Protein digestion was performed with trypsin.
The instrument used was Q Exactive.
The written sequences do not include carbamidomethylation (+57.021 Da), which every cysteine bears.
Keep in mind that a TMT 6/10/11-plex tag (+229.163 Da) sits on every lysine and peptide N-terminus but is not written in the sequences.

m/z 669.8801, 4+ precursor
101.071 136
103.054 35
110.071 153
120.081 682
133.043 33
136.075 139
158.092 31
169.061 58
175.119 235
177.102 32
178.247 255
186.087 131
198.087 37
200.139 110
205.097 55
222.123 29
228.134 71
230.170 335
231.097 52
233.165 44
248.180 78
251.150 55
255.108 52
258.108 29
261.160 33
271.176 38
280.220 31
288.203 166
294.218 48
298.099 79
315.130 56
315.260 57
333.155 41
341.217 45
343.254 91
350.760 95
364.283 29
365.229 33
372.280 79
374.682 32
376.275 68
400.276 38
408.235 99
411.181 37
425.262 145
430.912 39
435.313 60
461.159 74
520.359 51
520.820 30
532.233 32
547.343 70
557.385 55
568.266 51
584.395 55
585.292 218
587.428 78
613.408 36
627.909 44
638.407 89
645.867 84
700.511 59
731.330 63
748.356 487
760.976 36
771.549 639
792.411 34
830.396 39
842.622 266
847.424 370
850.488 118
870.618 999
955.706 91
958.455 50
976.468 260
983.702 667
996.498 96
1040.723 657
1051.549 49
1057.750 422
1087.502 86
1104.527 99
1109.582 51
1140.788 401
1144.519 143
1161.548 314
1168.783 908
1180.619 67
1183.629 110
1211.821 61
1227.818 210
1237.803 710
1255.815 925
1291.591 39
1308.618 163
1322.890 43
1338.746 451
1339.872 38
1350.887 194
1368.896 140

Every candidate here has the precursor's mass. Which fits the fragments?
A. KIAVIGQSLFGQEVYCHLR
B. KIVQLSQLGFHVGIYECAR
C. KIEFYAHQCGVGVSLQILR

Option A. b and y ions matched to peaks: 22 for A, 10 for B and 7 for C.

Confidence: almost certain
Peak identities: 175.119 [y1], 288.203 [y2], 425.262 [y3], 585.292 [y4], 748.356 [y5], 374.682 [y5++], 847.424 [y6], 976.468 [y7], 1104.527 [y8], 1161.548 [y9], 1308.618 [y10], 587.428 [b1], 294.218 [b1++], 700.511 [b2], 350.760 [b2++], 771.549 [b3], 870.618 [b4], 983.702 [b5], 1040.723 [b6], 1168.783 [b7], 1255.815 [b8], 1368.896 [b9], 158.092 [y1-NH3], 271.176 [y2-NH3], 408.235 [y3-NH3], 568.266 [y4-NH3], 731.330 [y5-NH3], 830.396 [y6-NH3], 958.455 [y7-H2O], 1087.502 [y8-NH3], 1144.519 [y9-NH3], 1291.591 [y10-NH3], 1237.803 [b8-H2O], 1350.887 [b9-H2O], 842.622 [a4], 955.706 [a5], 1140.788 [a7], 1227.818 [a8], 177.102 [internal-FG-CO], 186.087 [internal-GQ], 205.097 [internal-FG], 233.165 [internal-LF-CO], 251.150 [internal-HL], 258.108 [internal-QE], 261.160 [internal-LF], 298.099 [internal-CH], 315.130 [internal-GQE], 333.155 [internal-FGQ], 341.217 [internal-AVIG], 411.181 [internal-CHL], 461.159 [internal-YCH], 101.071 [imm(Q)], 110.071 [imm(H)], 120.081 [imm(F)], 133.043 [imm(C(cam))], 136.075 [imm(Y)], 230.170 [tag ion]